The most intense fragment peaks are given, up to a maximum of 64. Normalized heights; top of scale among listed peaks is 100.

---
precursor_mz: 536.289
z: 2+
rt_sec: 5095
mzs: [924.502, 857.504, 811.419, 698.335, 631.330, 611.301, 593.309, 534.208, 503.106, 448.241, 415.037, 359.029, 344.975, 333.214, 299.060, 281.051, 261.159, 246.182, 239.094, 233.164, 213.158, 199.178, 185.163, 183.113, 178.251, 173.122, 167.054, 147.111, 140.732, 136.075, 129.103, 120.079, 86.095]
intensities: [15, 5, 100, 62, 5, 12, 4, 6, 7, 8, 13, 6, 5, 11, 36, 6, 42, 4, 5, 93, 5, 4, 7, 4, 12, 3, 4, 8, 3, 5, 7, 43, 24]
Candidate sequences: {"FLISYDSVK": "confident, 99%"}
PTMs: none
Share of listed intensity explained: 76%
Bond coverage: 8 of 8
Measured neutral mass: 1070.563 Da
Order not fixed by the main ion series: none
Annotation:
147.111 y1 +K
246.182 y2 +V
333.214 y3 +S
448.241 y4 +D
611.301 y5 +Y
698.335 y6 +S
811.419 y7 +I
924.502 y8 +L
261.159 b2 +FL
129.103 y1-H2O
233.164 a2
86.095 imm L/I
120.079 imm F
136.075 imm Y

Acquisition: The sample: organism: Saccharomyces cerevisiae. Proteolytic enzyme: trypsin. Fragmentation method: HCD.